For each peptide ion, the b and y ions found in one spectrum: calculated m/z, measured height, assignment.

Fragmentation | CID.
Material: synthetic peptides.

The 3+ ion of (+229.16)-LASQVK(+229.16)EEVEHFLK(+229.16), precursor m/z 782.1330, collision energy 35
343.254 = 750 <b1>
376.276 = 1000 <y1>
387.247 = 75 <y4++>
414.291 = 200 <b2>
489.360 = 775 <y2>
501.323 = 150 <b3>
543.358 = 375 <b6++>
565.824 = 325 <y7++>
607.879 = 550 <b7++>
629.382 = 200 <b4>
630.345 = 100 <y8++>
636.428 = 825 <y3>
672.400 = 1000 <b8++>
721.935 = 775 <b9++>
728.450 = 275 <b5>
773.487 = 750 <y4>
786.456 = 450 <b10++>
808.974 = 150 <y9++>
854.985 = 725 <b11++>
858.508 = 175 <y10++>
902.530 = 350 <y5>
922.538 = 200 <y11++>
928.520 = 875 <b12++>
966.054 = 225 <y12++>
985.062 = 325 <b13++>
1001.598 = 1000 <y6>
1085.708 = 425 <b6>
1130.641 = 225 <y7>
1214.751 = 100 <b7>
1259.683 = 75 <y8>
1343.793 = 100 <b8>
1442.862 = 50 <b9>
1571.905 = 125 <b10>

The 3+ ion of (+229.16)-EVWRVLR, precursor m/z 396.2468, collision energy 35
175.119 = 350 <y1>
194.139 = 30 <y3++>
272.190 = 70 <y4++>
288.203 = 290 <y2>
359.213 = 580 <b1>
365.230 = 80 <y5++>
400.734 = 410 <b4++>
414.764 = 750 <y6++>
450.269 = 350 <b5++>
458.281 = 980 <b2>
506.811 = 1000 <b6++>
543.373 = 50 <y4>
644.361 = 190 <b3>
828.520 = 10 <y6>

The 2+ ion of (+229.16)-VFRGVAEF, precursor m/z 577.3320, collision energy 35
329.239 = 69 <b1>
345.218 = 34 <b4++>
394.753 = 86 <b5++>
430.271 = 155 <b6++>
476.307 = 52 <b2>
494.793 = 1000 <b7++>
522.256 = 17 <y5>
632.408 = 34 <b3>
678.357 = 34 <y6>
788.498 = 34 <b5>
825.425 = 155 <y7>
859.535 = 52 <b6>
988.578 = 52 <b7>

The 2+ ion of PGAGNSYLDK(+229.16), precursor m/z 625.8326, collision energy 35
226.119 = 70 <b3>
283.140 = 60 <b4>
376.276 = 690 <y1>
397.183 = 130 <b5>
484.215 = 50 <b6>
484.766 = 20 <y6++>
491.303 = 620 <y2>
513.277 = 20 <y7++>
548.795 = 40 <y8++>
577.306 = 50 <y9++>
604.387 = 1000 <y3>
647.278 = 60 <b7>
760.362 = 70 <b8>
767.450 = 590 <y4>
854.482 = 350 <y5>
875.389 = 290 <b9>
968.525 = 80 <y6>
1025.547 = 130 <y7>
1096.584 = 60 <y8>
1153.605 = 30 <y9>

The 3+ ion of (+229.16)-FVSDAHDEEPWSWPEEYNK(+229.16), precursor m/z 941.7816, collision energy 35
376.276 = 153 <y1>
377.239 = 51 <b1>
443.735 = 34 <b6++>
456.237 = 17 <y5++>
476.307 = 34 <b2>
490.319 = 51 <y2>
501.248 = 85 <b7++>
504.764 = 51 <y6++>
563.339 = 17 <b3>
565.769 = 68 <b8++>
597.803 = 51 <y7++>
630.291 = 339 <b9++>
641.319 = 34 <y8++>
653.382 = 102 <y3>
678.366 = 271 <b4>
734.359 = 17 <y9++>
749.403 = 119 <b5>
771.857 = 153 <b11++>
782.425 = 186 <y4>
815.373 = 220 <b12++>
847.407 = 51 <y11++>
886.462 = 136 <b6>
908.412 = 254 <b13++>
911.467 = 203 <y5>
956.939 = 17 <b14++>
969.441 = 17 <y13++>
1001.489 = 102 <b7>
1008.520 = 1000 <y6>
1021.460 = 34 <b15++>
1037.971 = 17 <y14++>
1073.489 = 68 <y15++>
1085.981 = 68 <b16++>
1130.532 = 85 <b8>
1167.513 = 51 <b17++>
1174.519 = 34 <y17++>
1194.599 = 237 <y7>
1224.053 = 34 <y18++>
1224.535 = 51 <b18++>
1259.574 = 322 <b9>
1281.631 = 169 <y8>
1467.711 = 17 <y9>
1542.706 = 17 <b11>
1564.763 = 68 <y10>

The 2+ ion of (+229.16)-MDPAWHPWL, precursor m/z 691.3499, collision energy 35
318.181 = 60 <y2>
361.211 = 10 <b1>
415.234 = 440 <y3>
476.238 = 620 <b2>
484.237 = 160 <b6++>
532.763 = 60 <b7++>
552.293 = 60 <y4>
625.803 = 290 <b8++>
644.328 = 70 <b4>
738.372 = 20 <y5>
830.407 = 300 <b5>
906.462 = 390 <y7>
967.466 = 1000 <b6>

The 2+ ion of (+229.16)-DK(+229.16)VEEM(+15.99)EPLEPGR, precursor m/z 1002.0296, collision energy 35
329.193 = 350 <y3>
345.197 = 80 <b1>
458.236 = 40 <y4>
651.306 = 10 <y11++>
668.373 = 710 <y6>
702.455 = 60 <b2>
773.415 = 70 <b9++>
801.523 = 100 <b3>
829.935 = 1000 <y12++>
837.937 = 130 <b10++>
886.463 = 20 <b11++>
914.974 = 70 <b12++>
930.566 = 330 <b4>
944.451 = 140 <y8>
1059.609 = 230 <b5>
1073.493 = 90 <y9>
1202.536 = 50 <y10>
1206.644 = 10 <b6>
1301.604 = 20 <y11>
1335.687 = 290 <b7>
1545.823 = 30 <b9>
1658.862 = 40 <y12>
1674.866 = 380 <b10>
1828.940 = 20 <b12>